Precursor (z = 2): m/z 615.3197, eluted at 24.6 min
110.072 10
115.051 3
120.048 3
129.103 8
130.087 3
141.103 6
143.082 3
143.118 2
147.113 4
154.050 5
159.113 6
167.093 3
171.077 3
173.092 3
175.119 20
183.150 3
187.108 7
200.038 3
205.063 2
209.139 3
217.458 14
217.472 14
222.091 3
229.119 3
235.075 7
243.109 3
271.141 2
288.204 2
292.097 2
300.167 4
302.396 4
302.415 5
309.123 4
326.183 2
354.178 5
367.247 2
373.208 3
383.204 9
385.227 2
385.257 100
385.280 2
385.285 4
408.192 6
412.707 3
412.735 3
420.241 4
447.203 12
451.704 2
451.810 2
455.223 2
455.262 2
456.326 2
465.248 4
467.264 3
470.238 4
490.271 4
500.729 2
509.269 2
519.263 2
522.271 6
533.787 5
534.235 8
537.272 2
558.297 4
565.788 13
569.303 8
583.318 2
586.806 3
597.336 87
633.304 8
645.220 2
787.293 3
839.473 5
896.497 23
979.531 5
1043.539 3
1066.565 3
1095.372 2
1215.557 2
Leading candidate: VSM(ox)GK(gg)PDPLR
Est. probability: 99%
Competing matches: none close
Elemental formula: C51H88N16O17S | Intensity explained: 64% | Bond coverage: 8 of 9 | Protein: Ribonuclease H2 subunit C (RNASEH2C, Q8TDP1) | Protein positions: 91-100 | Organism: Homo sapiens | Neutral mass: 1228.625 Da | Residues the ladder does not order: P6-D7
Peak labels: a2 159.113 | y1 175.119 | b2 187.108 | M(ox)G internal 205.063 | SM(ox) internal 235.075 | y2 288.204 | SM(ox)G internal 292.097 | GK(gg) internal 300.167 | y3-H2O 367.247 | y3 385.257 | y6^2 420.241 | M(ox)GK(gg) internal 447.203 | K(gg)PD internal 455.223 | y8-CH4SO^2 490.271 | b9-H2O^2 519.263 | y8^2 522.271 | y9-CH4SO^2 533.787 | SM(ox)GK(gg) internal 534.235 | y9^2 565.788 | b5-CH4SO 569.303 | prec-CH4SO^2 583.318 | y5 597.336 | b5 633.304 | y6 839.473 | y7 896.497 | y8-CH4SO 979.531 | y8 1043.539 | y9-CH4SO 1066.565

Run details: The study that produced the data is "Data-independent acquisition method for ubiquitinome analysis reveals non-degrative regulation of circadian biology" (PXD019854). Taxon: Homo sapiens. Recorded for this sample: strain: U2OS; material: cells; treatment: MG132 (proteasome inhibitor); dose: 10 µM; time: 4 h; medium: DMEM with 10% fetal bovine serum; extract: diGly (K-ε-GG) antibody enrichment; fraction: pool P1. Digestion enzyme: trypsin. Instrument: Q Exactive; fragmentation: HCD.